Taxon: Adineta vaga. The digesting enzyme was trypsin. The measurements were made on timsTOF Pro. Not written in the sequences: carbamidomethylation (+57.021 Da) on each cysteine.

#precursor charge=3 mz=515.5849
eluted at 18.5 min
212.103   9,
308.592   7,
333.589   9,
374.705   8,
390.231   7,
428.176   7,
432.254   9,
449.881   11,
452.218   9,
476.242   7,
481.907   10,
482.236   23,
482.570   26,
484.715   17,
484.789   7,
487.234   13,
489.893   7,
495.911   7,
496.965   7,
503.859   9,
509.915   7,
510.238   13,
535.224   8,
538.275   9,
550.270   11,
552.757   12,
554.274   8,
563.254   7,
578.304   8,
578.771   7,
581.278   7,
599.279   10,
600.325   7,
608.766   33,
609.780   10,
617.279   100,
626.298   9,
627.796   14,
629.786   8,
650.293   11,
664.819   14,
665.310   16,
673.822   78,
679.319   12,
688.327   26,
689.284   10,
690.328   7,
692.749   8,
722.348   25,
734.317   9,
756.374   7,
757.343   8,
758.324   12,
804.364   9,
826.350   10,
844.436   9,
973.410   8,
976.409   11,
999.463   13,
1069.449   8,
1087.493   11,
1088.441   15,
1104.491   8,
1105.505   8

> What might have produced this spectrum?
- TPIEMERPNESNK, 0.99

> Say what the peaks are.
y6: 688.327
y7: 844.436
y8^2+: 487.234
y9^2+: 552.757
y10^2+: 617.279
y11^2+: 673.822
y12^2+: 722.348
b10^2+: 599.279
y9-17: 1087.493
y10-17^2+: 608.766
y11-18^2+: 664.819
y11-17^2+: 665.310
precursor-17^3+: 509.915
int. PN: 212.103
int. PNES: 428.176
int. PIEMER: 756.374